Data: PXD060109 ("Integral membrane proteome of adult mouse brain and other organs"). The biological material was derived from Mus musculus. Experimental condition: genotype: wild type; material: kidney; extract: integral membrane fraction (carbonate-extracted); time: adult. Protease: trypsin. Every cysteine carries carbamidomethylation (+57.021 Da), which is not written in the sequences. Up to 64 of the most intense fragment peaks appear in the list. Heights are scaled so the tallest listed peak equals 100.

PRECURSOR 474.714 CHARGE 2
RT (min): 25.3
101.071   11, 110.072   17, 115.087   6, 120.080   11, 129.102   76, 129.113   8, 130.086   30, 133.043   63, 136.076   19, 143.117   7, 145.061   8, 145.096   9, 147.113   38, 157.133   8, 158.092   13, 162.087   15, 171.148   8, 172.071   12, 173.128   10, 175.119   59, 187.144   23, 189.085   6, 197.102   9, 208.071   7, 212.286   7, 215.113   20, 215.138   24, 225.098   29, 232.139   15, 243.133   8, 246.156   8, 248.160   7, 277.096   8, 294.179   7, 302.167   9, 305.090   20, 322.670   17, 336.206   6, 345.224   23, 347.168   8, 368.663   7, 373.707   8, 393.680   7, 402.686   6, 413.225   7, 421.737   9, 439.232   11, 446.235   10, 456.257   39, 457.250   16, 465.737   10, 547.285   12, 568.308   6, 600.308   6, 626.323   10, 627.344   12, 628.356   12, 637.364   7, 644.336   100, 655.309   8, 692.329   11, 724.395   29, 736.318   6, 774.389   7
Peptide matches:
* SGCPTVGDR (99%)
Mods: only the fixed ones; Formula: C36H61N13O15S; Matched intensity: 33%; Bonds covered: 6 of 8; From protein: Alpha-1,6-mannosylglycoprotein 6-beta-N-acetylglucosaminyltransferase A (Mgat5, Q8R4G6); Protein positions: 335-343; Protein's organism: Mus musculus; Residues whose order the peaks leave open: S1-G2, G7-D8
Peaks accounted for: 175.119 = y1; 347.168 = y3; 446.235 = y4; 547.285 = y5; 644.336 = y6; 322.670 = y6(2+); 402.686 = y7(2+); 145.061 = b2; 305.090 = b3; 158.092 = y1-NH3; 626.323 = y6-H2O; 393.680 = y7-H2O(2+); 277.096 = a3; 129.113 = imm R; 133.043 = imm C(cam)